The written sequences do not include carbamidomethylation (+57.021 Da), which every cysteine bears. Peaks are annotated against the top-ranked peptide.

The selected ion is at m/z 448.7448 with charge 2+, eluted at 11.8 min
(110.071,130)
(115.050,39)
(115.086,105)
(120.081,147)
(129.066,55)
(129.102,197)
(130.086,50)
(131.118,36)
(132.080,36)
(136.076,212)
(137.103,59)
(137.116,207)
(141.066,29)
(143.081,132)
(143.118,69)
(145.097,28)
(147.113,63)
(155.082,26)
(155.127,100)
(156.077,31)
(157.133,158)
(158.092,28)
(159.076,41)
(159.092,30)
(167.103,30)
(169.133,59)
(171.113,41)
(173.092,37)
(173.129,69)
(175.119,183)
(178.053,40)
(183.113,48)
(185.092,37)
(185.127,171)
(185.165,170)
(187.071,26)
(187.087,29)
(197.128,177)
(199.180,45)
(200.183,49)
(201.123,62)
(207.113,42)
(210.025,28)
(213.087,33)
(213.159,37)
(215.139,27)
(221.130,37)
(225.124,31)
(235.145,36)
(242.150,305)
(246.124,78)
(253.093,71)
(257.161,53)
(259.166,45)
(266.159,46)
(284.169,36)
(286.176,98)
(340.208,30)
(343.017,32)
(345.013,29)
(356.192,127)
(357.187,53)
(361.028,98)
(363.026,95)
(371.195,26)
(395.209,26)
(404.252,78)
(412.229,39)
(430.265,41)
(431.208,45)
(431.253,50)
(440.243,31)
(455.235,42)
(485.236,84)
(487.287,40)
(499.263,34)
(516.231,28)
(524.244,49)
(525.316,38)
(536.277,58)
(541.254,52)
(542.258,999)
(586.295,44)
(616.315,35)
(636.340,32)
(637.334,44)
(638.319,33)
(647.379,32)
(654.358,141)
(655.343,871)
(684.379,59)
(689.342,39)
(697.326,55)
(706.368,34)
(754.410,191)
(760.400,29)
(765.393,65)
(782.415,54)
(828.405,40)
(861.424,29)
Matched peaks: y1 at 185.127; y3 at 356.192; y4 at 485.236; y5 at 542.258; y7 at 754.410; b2 at 143.081; b3 at 242.150; b7 at 655.343; y2-NH3 at 225.124; y5-H2O at 524.244; b7-H2O at 637.334; b7-NH3 at 638.319; a2 at 115.086
Potential peptides:
1. AAVLGENGR(+10.01): secure
Modifications: a heavy SILAC label on R9; Cleavages seen: 7 of 8; Species: Homo sapiens; Neutral mass: 895.475 Da; Stretches of unproven order: none

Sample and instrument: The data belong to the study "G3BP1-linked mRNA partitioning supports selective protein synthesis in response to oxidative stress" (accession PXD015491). The sample was taken from Homo sapiens. Experimental condition: strain: PC-3; material: cells; extract: streptavidin pull-down of APEX-biotinylated proteins; silac mix: light empty-vector APEX control and heavy APEX-G3BP1. Proteolysis: trypsin. These are HCD spectra acquired on Orbitrap Fusion Lumos.